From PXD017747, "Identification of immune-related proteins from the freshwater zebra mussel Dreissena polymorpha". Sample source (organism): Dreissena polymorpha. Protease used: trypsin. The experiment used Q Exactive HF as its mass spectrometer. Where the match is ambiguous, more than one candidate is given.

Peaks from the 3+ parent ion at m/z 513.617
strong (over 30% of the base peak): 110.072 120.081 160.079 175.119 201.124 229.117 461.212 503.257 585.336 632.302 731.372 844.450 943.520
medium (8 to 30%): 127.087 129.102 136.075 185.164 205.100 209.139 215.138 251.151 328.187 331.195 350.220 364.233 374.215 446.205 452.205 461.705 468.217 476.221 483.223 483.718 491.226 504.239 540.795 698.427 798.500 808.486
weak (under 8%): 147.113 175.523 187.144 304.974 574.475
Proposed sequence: MTLLHVLVEEAQR - 99%
Modifications: none | Theoretical neutral mass: 1537.8286 Da | Share of listed intensity explained: 58% | Bond coverage: 8 of 12 | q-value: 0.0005 | Organism: Dreissena polymorpha | Order not fixed by the main ion series: M1-L4, A11-Q12
Fragment assignments:
y1 175.119
y3 374.215
y4 503.257
y5 632.302
y6 731.372
y7 844.450
y8 943.520
y9++ 540.795
b7 808.486
a2 205.100
internal-TL-CO 187.144
internal-VE-CO 201.124
internal-TL 215.138
internal-VE 229.117
internal-LH 251.151
internal-LHV 350.220
internal-LLH 364.233
Imm-H 110.072